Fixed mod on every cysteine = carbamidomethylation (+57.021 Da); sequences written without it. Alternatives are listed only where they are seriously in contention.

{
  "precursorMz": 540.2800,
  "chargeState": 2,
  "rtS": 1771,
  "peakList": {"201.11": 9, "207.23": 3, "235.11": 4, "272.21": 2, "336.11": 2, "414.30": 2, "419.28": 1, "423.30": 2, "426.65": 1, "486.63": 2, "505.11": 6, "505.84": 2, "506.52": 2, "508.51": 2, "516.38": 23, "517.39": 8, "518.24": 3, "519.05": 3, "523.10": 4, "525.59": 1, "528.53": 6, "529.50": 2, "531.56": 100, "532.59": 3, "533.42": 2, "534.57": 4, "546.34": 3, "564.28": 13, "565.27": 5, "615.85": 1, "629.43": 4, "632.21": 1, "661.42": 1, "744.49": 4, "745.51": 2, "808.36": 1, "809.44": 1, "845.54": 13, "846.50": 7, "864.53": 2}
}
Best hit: AYTDLPFPR (prob. 0.99)
Molecular formula: C51H74N12O14
Monoisotopic mass: 1078.5447 Da
Intensity explained: 79%
Measured neutral mass: 1078.545 Da
Fragment assignments: 272.21 (y2+) | 419.28 (y3+) | 516.38 (y4+) | 629.43 (y5+) | 744.49 (y6+) | 845.54 (y7+) | 235.11 (b2+) | 336.11 (b3+) | 564.28 (b5+) | 201.11 (y3-H2O++) | 546.34 (b5-H2O+) | 207.23 (a2+) | 531.56 (parent-H2O++) | 517.39 (y4+ isotope) | 565.27 (b5+ isotope) | 745.51 (y6+ isotope) | 846.50 (y7+ isotope)

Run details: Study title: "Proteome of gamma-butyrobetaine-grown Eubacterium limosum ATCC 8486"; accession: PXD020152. This sample is of Eubacterium limosum origin. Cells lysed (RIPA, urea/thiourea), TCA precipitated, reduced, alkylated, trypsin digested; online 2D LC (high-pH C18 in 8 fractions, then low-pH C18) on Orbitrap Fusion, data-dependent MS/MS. Experimental condition: strain: ATCC 8486; genome: CP019962.1; material: cells; treatment: gamma-butyrobetaine as growth substrate; dose: 50 mM; medium: defined anaerobic low salt medium. Protease: trypsin. The instrument in this experiment was Orbitrap Fusion. Fragment tolerance: 0.5 m/z.